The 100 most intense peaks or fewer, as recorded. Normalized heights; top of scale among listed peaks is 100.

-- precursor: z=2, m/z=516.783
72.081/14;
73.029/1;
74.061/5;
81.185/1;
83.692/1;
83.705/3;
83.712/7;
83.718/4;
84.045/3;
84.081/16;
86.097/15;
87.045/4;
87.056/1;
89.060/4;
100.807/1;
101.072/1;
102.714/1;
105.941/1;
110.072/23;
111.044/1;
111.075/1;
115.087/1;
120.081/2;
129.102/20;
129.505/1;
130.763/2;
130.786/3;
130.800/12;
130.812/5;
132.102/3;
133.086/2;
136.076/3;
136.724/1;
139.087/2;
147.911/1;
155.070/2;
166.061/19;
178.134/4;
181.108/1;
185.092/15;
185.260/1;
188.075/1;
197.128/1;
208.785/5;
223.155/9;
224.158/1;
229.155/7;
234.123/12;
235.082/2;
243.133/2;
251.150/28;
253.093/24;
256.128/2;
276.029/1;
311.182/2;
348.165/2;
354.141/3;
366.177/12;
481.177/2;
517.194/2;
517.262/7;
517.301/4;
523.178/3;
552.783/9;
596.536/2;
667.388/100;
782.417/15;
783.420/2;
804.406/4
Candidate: IHDPGRGAPL [fairly confident, 90%]
Mods: none | Elemental formula: C45H73N15O13 | Calculated monoisotopic mass: 1031.5512 Da | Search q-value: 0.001 | From protein: Large ribosomal subunit protein uL2 (RPL8, P62917)
What each peak is:
y1	132.102
y2	229.155
y7	667.388
y8	782.417
b2	251.150
b3	366.177
b8	804.406
b3-H2O	348.165
a2	223.155
int HD	253.093
int PGR	311.182
imm(L/I)	86.097
imm(H)	110.072
imm(H) 13C	111.075
a2 13C	224.158
y8 13C	783.420

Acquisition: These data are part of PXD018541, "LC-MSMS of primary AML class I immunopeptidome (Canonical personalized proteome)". Derived from Homo sapiens. Experimental condition: material: leukemic blasts; clinical group: acute myeloid leukemia; extract: MHC class I peptides. No protease was used to prepare these peptides. Recorded on Q Exactive HF.